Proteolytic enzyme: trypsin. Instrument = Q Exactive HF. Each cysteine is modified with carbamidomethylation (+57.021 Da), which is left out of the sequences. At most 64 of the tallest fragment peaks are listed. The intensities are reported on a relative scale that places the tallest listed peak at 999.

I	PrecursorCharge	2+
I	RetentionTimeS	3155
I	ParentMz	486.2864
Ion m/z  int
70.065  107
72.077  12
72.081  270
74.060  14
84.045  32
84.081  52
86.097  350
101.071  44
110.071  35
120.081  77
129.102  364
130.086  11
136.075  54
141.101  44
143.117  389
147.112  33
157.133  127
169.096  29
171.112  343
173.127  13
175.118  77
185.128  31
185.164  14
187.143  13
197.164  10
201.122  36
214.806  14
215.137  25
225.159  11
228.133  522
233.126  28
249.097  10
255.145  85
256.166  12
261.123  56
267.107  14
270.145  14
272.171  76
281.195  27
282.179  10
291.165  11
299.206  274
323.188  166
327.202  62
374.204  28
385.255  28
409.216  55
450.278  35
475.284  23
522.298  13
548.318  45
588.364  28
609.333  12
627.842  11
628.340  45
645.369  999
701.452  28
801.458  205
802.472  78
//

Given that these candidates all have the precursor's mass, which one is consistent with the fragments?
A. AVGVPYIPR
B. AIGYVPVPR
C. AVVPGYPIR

A, AVGVPYIPR.

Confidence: secure
Fragment ions:
- y1, 175.118
- y2, 272.171
- y3, 385.255
- y4, 548.318
- y5, 645.369
- y5++, 323.188
- y7, 801.458
- b2, 171.112
- b3, 228.133
- b4, 327.202
- y2-NH3, 255.145
- y5-NH3, 628.340
- a2, 143.117
- a4, 299.206
- internal-PY-CO, 233.126
- internal-VGV, 256.166
- internal-PY, 261.123
- internal-PYI, 374.204
- imm(P), 70.065
- imm(V), 72.081
- imm(L/I), 86.097
- imm(Y), 136.075